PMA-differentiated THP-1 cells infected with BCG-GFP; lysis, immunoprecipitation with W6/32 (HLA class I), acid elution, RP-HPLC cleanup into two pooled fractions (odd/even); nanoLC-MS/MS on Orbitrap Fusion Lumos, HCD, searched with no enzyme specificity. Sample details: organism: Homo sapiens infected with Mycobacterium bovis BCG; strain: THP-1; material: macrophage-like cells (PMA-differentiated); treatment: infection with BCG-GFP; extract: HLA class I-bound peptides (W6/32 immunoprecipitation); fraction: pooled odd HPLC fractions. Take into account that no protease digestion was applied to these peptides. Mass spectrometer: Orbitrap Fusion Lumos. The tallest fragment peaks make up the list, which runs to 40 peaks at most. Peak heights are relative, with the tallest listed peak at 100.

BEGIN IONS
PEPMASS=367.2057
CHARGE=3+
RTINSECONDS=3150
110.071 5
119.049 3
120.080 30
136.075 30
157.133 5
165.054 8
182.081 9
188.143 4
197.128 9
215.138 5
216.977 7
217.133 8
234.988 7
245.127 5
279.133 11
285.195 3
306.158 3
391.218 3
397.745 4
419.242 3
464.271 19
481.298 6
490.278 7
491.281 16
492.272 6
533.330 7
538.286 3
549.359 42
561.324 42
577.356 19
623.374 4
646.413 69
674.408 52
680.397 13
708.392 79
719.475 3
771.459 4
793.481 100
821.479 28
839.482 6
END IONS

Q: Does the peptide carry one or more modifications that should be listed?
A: None.

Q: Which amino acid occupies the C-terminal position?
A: Y, that is, tyrosine.

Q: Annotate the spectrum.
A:
182.081  y1
279.133  y2
245.127  b2
538.286  b4
708.392  b6
821.479  b7
217.133  a2
680.397  a6
793.481  a7
391.218  internal PHR
464.271  internal HRLG
561.324  internal PHRLG
674.408  internal PHRLGL
110.071  H immonium
120.080  F immonium
136.075  Y immonium

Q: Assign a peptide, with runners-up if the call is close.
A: FPHRLGLPY (confidence 99%)

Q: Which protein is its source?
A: RNA exonuclease 1 homolog (REXO1, Q8N1G1, Homo sapiens), residues 1165 to 1173.

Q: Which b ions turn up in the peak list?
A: b2, b4, b6 and b7.